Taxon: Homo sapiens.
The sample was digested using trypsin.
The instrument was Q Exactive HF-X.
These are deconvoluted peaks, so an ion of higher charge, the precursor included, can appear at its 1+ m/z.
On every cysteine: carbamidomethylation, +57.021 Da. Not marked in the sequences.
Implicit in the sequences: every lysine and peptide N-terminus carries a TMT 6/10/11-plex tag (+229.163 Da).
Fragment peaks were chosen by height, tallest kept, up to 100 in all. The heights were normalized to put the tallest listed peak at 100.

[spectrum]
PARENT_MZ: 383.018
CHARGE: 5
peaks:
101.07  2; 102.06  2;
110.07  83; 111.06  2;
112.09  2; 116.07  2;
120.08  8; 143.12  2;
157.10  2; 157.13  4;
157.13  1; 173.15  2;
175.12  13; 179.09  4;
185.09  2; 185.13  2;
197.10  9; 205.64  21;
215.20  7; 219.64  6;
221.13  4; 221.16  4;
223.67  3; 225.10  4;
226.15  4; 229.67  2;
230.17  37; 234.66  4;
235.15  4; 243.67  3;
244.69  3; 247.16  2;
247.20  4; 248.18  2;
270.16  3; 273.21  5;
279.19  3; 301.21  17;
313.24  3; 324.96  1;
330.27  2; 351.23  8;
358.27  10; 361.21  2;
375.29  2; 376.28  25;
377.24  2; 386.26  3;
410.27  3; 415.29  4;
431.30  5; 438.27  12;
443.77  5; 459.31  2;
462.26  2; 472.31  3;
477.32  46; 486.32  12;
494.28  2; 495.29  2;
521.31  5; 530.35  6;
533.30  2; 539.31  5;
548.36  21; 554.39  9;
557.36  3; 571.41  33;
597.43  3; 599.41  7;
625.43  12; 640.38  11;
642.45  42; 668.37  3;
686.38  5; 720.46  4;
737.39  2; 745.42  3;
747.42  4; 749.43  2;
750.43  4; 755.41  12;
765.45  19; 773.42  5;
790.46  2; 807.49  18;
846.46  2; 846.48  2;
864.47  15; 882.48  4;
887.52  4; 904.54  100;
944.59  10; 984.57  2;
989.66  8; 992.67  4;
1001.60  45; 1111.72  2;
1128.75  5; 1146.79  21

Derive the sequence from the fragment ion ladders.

The precursor is at m/z 383.018, its charge is 5+, and its neutral mass is 1910.054 Da.

y series (read from the C-terminus; start 19.018, water plus a proton):
y1 175.12: +156.10 = R
y(n) 720.46: +545.34 = a gap that this step does not resolve
y(n) 807.49: +87.03 = S
y(n) 904.54: +97.05 = P
y(n) 1001.60: +97.06 = P
Gap from the last y ion to MH+: 909.46 = a gap that this step does not resolve

From the N-terminus, the b series, with one proton (1.007) as its origin:
b1 301.21: +300.20 = A with the terminal +229.16
b2 438.27: +137.06 = H
b3 539.31: +101.04 = T
b4 686.38: +147.07 = F
b5 773.42: +87.04 = S

Given the precursor mass, the b ion at 773.42 and the y ion at 1001.60 break bonds that are 137.05 apart: H

The steps fix AHTFSHPPS[545.34 Da]R, where a mass stands for residues that they leave open.

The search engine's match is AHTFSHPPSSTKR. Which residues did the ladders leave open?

STK(tmt) accounts for the 545.34 gap (calc. 545.338).
The whole peptide comes to 1910.053 Da, against 1910.054 measured.

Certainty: 0.99
Fragment ions: 175.12 [y1+ +R] | 720.46 [y4+ +STK] | 807.49 [y5+ +S] | 904.54 [y6+ +P] | 1001.60 [y7+ +P] | 301.21 [b1+ +A] | 438.27 [b2+ +H] | 219.64 [b2++] | 539.31 [b3+ +T] | 270.16 [b3++] | 686.38 [b4+ +F] | 773.42 [b5+ +S] | 790.46 [y5-NH3+] | 887.52 [y6-NH3+] | 443.77 [y6-H2O++] | 984.57 [y7-NH3+] | 521.31 [b3-H2O+] | 668.37 [b4-H2O+] | 755.41 [b5-H2O+] | 273.21 [a1+] | 410.27 [a2+] | 745.42 [a5+] | 157.10 [internal-PS-CO] | 185.09 [internal-PS] | 197.10 [internal-SH-CO] | 225.10 [internal-SH] | 459.31 [internal-TK] | 110.07 [imm. H] | 112.09 [imm. R-NH3] | 120.08 [imm. F] | 230.17 [tag ion]